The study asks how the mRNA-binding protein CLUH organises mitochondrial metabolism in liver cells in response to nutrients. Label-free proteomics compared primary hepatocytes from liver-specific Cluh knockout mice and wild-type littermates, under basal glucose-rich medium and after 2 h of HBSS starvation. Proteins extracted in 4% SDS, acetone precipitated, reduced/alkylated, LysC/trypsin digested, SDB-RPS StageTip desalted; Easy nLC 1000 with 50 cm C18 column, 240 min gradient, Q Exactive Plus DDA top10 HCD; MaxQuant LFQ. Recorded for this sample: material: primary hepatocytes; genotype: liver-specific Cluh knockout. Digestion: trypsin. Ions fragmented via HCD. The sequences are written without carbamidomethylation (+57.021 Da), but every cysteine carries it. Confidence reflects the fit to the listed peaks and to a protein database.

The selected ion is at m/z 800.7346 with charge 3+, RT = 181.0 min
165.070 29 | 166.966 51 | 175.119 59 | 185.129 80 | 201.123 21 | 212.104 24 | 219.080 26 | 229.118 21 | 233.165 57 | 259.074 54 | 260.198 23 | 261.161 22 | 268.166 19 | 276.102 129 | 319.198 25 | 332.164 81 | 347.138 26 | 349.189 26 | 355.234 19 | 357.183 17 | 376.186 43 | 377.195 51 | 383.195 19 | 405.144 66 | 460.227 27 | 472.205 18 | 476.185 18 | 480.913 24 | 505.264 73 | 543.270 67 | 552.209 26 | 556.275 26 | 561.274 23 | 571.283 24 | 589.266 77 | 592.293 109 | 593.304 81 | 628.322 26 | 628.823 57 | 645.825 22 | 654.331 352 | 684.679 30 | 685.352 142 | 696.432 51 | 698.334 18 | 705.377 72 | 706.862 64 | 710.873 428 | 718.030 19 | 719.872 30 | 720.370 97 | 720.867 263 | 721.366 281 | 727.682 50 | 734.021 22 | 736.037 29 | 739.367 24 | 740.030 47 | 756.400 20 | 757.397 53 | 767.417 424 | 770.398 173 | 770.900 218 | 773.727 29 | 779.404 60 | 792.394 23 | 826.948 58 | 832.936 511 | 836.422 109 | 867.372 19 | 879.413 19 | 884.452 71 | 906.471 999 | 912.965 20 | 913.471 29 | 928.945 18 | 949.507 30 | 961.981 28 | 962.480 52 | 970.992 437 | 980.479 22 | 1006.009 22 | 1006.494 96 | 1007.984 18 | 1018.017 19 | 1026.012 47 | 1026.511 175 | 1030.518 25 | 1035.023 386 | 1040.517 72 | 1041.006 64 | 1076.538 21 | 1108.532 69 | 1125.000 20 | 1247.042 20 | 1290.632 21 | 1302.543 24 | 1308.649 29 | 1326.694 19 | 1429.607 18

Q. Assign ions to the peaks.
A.
175.119,y_1
377.195,y_3
556.275,y_10^2+
654.331,y_12^2+
710.873,y_13^2+
767.417,y_14^2+
832.936,y_15^2+
906.471,y_16^2+
970.992,y_17^2+
1035.023,y_18^2+
1108.532,y_19^2+
739.367,y_19^3+
185.129,b_2
332.164,b_3
460.227,b_4
589.266,b_5
867.372,b_7
879.413,y_7-17
1290.632,y_12-17
645.825,y_12-17^2+
961.981,y_17-18^2+
962.480,y_17-17^2+
1026.012,y_18-18^2+
1026.511,y_18-17^2+
1076.538,y_19-64^2+
268.166,b_3-64
561.274,a_5
779.404,prec-64^3+
219.080,internal-AM(+15.99)
276.102,internal-M(+15.99)Q
347.138,internal-AM(+15.99)Q
405.144,internal-M(+15.99)QE
476.185,internal-AM(+15.99)QE

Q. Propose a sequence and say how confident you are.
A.
- LAM(+15.99)QEFMILPVGASSFREAMR - 99%